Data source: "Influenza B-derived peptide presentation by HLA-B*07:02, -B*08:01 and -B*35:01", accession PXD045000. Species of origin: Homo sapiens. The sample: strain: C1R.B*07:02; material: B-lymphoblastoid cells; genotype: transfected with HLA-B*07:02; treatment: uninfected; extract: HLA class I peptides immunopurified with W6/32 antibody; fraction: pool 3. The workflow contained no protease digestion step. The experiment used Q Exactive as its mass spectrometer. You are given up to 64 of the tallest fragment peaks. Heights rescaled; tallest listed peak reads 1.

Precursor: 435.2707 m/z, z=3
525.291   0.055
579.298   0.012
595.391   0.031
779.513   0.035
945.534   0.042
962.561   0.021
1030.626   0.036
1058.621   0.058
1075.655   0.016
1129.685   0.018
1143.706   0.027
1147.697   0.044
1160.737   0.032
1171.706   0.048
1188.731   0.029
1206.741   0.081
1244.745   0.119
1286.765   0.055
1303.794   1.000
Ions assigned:
m/z 595.391: y5
m/z 779.513: y7 +AL
m/z 1147.697: y10 +PRD
m/z 525.291: b4
m/z 962.561: b8
m/z 1075.655: b9 +L
m/z 1188.731: b10 +L
m/z 1129.685: y10-H2O
m/z 579.298: b5-NH3
m/z 945.534: b8-NH3
m/z 1058.621: b9-NH3
m/z 1171.706: b10-NH3
m/z 1160.737: a10
m/z 1303.794: precursor
Top candidate: RPRDALPRLLP, probability 99%
Modifications: none | Precursor error: +1.4 ppm | Matched intensity: 82% | Organism: Homo sapiens